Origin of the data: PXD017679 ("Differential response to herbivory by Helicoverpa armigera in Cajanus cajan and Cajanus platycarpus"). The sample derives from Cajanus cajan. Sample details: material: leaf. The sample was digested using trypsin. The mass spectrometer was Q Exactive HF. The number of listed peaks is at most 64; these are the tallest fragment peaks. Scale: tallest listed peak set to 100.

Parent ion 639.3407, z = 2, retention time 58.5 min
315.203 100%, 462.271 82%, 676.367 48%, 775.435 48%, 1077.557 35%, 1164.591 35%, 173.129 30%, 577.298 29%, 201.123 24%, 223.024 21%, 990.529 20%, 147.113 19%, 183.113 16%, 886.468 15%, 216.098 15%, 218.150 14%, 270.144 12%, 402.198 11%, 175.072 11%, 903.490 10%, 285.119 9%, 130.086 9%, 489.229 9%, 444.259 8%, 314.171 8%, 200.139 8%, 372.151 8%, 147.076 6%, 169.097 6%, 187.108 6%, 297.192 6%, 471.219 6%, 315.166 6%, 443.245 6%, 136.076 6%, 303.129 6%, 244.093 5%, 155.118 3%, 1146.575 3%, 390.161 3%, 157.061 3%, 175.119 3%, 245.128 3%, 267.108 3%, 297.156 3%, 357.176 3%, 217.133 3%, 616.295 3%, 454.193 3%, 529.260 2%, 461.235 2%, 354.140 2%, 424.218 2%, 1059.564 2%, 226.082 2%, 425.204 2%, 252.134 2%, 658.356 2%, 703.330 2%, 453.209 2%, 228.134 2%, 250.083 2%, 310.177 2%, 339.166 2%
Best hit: ISSSQVVDFPAK
Conf.: confident, 99%
Modified residues: none; Calculated monoisotopic mass: 1276.6663 Da; Matched intensity: 87%; Cleavages seen: 11 of 11; From protein: Acetyl-CoA carboxylase (KK1_025241, A0A151SDE1); Protein's organism: Cajanus cajan; Residues the ladder does not order: none
Fragment annotation: y1-NH3 = 130.086, int. SS-CO = 147.076, y1 = 147.113, int. SS-H2O = 157.061, int. PA = 169.097, a2 = 173.129, int. SS = 175.072, b2-H2O = 183.113, y2-H2O = 200.139, b2 = 201.123, int. SQ = 216.098, int. FP-CO = 217.133, y2 = 218.150, int. QV = 228.134, int. FP = 245.128, b3-H2O = 270.144, int. SSQ-H2O = 285.119, int. SQV-H2O = 297.156, y3-H2O = 297.192, int. SSQ = 303.129, int. VVD = 314.171, int. SQV = 315.166, y3 = 315.203, b4-H2O = 357.176, int. SSSQ = 390.161, int. SSQV = 402.198, y8-H2O 2+ = 443.245, y4-H2O = 444.259, y4 = 462.271, y5 = 577.298, y6-H2O = 658.356, y6 = 676.367, y7 = 775.435, y8-NH3 = 886.468, y8 = 903.490, y9 = 990.529, y10 = 1077.557, y11-H2O = 1146.575, y11 = 1164.591